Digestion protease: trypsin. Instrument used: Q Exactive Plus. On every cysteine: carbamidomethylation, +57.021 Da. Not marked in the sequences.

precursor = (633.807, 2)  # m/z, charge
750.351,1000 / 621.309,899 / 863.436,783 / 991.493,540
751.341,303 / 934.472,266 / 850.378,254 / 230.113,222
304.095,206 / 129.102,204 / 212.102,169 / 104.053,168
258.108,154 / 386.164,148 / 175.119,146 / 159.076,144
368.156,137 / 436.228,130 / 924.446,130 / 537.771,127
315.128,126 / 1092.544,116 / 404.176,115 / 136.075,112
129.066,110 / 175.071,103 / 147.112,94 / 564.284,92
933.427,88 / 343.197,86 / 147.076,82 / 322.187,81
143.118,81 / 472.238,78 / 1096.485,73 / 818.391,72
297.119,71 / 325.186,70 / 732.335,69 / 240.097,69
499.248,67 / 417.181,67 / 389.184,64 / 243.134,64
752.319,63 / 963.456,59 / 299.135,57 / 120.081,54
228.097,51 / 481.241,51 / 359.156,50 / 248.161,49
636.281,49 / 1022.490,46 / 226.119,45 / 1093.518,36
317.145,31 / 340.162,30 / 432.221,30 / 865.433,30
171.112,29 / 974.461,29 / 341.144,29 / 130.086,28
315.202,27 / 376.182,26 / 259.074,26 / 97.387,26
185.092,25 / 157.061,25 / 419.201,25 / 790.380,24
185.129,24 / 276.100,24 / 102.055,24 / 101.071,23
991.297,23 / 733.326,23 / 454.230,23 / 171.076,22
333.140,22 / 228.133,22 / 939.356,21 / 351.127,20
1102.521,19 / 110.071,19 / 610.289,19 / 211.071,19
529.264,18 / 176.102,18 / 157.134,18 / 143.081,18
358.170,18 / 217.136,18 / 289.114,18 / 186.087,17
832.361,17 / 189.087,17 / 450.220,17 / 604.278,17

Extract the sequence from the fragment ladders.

The precursor is at m/z 633.807, its charge is 2+, and its neutral mass is 1265.599 Da.

y fragments, read from the C-terminus, starting with one water and one proton (19.018):
y1 175.119: +156.101 = R
y2 322.187: +147.068 = F
y3 436.228: +114.041 = N
y4 564.284: +128.056 = Q
y5 621.309: +57.025 = G
y6 750.351: +129.042 = E
y7 863.436: +113.085 = L/I
y8 934.472: +71.036 = A
y9 991.493: +57.021 = G
y10 1092.544: +101.051 = T
From the last y ion to the whole peptide (MH+): 174.06 = a gap consistent with S + S

In the b series, reading runs from the N-terminus and begins at a proton (1.007):
b2 175.071: +174.064 = a gap consistent with S + S
b4 333.140: +158.069 = maybe A + S, or G + T; order not shown
b5 404.176: +71.036 = A

These steps get as far as (174.064 Da)TGALEGQNFR, leaving the gaps open. Read L as L or I.

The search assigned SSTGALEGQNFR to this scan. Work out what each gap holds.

174.064: SS, 174.064 by calculation
Whole peptide: calculated 1265.600 Da, measured 1265.599.

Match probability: 99%
Annotation:
- 101.071: imm(Q)
- 102.055: imm(E)
- 120.081: imm(F)
- 129.066: int(GA)
- 147.076: a2
- 157.061: b2-H2O
- 157.134: int(AL-CO)
- 159.076: int(TG)
- 171.076: int(ST-H2O)
- 175.071: b2
- 175.119: y1
- 185.129: int(AL)
- 186.087: int(GQ)
- 189.087: int(ST)
- 212.102: int(TGA-H2O)
- 230.113: int(TGA)
- 243.134: int(LE)
- 258.108: b3-H2O
- 315.128: b4-H2O
- 317.145: int(STGA)
- 322.187: y2
- 333.140: b4
- 343.197: int(TGAL)
- 376.182: a5
- 386.164: b5-H2O
- 404.176: b5
- 419.201: y3-NH3
- 432.221: y7++
- 436.228: y3
- 499.248: b6-H2O
- 537.771: y10-H2O++
- 564.284: y4
- 604.278: y5-NH3
- 621.309: y5
- 732.335: y6-H2O
- 733.326: y6-NH3
- 750.351: y6
- 863.436: y7
- 934.472: y8
- 974.461: y9-NH3
- 991.493: y9
- 1092.544: y10